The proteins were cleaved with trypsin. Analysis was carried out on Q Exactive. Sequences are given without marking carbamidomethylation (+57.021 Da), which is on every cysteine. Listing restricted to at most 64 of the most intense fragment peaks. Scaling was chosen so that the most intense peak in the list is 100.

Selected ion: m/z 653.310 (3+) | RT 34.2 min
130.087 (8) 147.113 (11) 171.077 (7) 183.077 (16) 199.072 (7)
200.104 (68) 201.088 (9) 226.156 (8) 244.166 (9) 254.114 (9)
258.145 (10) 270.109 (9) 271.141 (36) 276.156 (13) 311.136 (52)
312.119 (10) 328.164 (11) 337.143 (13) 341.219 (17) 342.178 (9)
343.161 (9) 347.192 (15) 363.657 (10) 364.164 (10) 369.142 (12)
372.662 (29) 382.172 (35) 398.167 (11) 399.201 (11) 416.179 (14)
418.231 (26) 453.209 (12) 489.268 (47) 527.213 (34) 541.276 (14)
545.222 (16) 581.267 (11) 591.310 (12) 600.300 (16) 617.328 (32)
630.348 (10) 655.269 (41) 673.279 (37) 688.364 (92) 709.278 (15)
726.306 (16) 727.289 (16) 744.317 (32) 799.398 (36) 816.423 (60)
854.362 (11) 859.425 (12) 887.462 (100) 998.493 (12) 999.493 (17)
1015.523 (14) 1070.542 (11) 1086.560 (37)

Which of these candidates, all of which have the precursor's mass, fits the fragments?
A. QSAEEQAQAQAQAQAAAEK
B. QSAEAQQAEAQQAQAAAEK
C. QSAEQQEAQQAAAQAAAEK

Answer: A
Per candidate, the matched b and y ions number 15 for A, 10 for B and 9 for C.

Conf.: confident, 99%
Peak annotations: y1 = 147.113, y2 = 276.156, y3 = 347.192, y4 = 418.231, y5 = 489.268, y6 = 617.328, y7 = 688.364, y8 = 816.423, y9 = 887.462, y10 = 1015.523, y11 = 1086.560, b4 = 416.179, b5 = 545.222, b6 = 673.279, b7 = 744.317, y1-NH3 = 130.087, y2-H2O = 258.145, y6-NH3 = 600.300, y8-NH3 = 799.398, y10-NH3 = 998.493, b2-NH3 = 199.072, b3-NH3 = 270.109, b4-H2O = 398.167, b5-H2O = 527.213, b6-H2O = 655.269, b7-H2O = 726.306, b7-NH3 = 727.289, b8-H2O = 854.362, int(AE-H2O) = 183.077, int(QA) = 200.104, int(AE) = 201.088, int(AQA) = 271.141, int(QAQ) = 328.164, int(AQAA) = 342.178, int(AAAE) = 343.161, int(QAQA) = 399.201